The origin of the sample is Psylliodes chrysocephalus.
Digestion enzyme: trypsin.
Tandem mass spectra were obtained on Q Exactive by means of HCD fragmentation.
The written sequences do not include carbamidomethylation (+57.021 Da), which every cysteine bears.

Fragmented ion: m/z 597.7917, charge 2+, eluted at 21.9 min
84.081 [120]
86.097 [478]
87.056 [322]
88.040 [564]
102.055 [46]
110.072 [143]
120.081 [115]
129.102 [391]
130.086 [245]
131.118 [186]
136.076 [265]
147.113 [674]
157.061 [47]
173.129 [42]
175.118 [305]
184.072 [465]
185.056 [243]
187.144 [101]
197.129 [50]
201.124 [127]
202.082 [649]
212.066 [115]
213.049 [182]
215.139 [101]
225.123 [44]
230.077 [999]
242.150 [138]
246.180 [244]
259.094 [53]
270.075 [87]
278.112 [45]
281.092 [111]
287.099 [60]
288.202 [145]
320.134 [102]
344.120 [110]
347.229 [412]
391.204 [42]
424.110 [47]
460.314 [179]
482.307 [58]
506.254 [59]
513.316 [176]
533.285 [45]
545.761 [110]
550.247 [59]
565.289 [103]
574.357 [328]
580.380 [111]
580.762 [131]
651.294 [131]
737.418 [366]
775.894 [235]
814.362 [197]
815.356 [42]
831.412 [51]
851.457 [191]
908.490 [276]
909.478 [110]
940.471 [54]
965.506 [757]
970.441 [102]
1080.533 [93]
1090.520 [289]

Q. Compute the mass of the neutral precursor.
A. 1193.569 Da, found by subtracting 1.00728 from the m/z and multiplying the difference by 2.

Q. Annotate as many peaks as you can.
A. y1 (147.113); y2 (246.180); y3 (347.229); y4 (460.314); y5 (574.357); y6 (737.418); y7 (851.457); y8 (908.490); y9 (965.506); y10 (1080.533); b2 (230.077); b3 (287.099); b4 (344.120); y1-H2O (129.102); y1-NH3 (130.086); b2-H2O (212.066); b2-NH3 (213.049); b3-NH3 (270.075); a1 (87.056); a2 (202.082); internal TV-CO (173.129); internal LT-CO (187.144); internal LT-H2O (197.129); internal TV (201.124); internal LT (215.139); internal NY (278.112); immonium K-NH3 (84.081); immonium L/I (86.097); immonium D (88.040); immonium Y (136.076)

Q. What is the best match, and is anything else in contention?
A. NDGGNYNLTVK (99%)

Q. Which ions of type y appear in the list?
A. y1, y2, y3, y4, y5, y6, y7, y8, y9 and y10.

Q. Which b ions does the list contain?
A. b2, b3 and b4.

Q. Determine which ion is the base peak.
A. Peak m/z 230.077 -> b2: the first 2 residues (ND), charge 1+.

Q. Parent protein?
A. non-specific serine/threonine protein kinase (PSYICH_LOCUS4557, A0A9P0CR31), residues 7371 to 7381.